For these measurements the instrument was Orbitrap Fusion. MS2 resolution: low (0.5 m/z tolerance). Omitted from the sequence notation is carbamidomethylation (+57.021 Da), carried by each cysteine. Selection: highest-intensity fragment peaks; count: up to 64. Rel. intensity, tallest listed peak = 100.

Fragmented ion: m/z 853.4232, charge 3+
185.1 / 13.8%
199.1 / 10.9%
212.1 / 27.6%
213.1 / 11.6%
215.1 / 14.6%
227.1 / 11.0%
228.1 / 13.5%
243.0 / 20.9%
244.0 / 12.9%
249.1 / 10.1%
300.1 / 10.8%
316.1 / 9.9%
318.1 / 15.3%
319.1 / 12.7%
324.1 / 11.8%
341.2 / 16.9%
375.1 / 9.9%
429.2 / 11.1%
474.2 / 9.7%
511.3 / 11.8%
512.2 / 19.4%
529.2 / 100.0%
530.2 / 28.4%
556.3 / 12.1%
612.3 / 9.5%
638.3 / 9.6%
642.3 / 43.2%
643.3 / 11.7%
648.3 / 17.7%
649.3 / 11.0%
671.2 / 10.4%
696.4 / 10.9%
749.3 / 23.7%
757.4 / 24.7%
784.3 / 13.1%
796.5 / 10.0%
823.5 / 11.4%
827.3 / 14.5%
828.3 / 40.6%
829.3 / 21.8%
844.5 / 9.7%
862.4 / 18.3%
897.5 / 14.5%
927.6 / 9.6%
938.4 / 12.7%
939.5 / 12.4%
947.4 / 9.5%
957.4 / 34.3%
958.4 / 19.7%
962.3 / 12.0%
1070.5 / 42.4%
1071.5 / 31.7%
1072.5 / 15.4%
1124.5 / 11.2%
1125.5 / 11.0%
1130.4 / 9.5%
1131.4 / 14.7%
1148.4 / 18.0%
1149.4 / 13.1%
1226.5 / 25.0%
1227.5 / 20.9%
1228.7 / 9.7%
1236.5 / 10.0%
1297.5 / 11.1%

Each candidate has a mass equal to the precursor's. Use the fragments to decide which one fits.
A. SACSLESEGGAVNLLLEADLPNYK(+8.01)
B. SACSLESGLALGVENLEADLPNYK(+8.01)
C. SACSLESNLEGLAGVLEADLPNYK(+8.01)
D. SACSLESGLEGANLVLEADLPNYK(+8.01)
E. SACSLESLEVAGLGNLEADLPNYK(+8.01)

(C)

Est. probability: 0.99
Assigned peaks:
300.1	y2-H2O
318.1	y2
529.2	y4
530.2	y4 iso1
642.3	y5
643.3	y5 iso1
648.3	b6
757.4	y6
828.3	y7
829.3	y7 iso1
957.4	y8
958.4	y8 iso1
962.3	b9
1070.5	y9
1071.5	y9 iso1
1130.4	b11-H2O
1131.4	b11-NH3
1148.4	b11
1149.4	b11 iso1
1226.5	y11
1227.5	y11 iso1
1236.5	y23++
1297.5	y12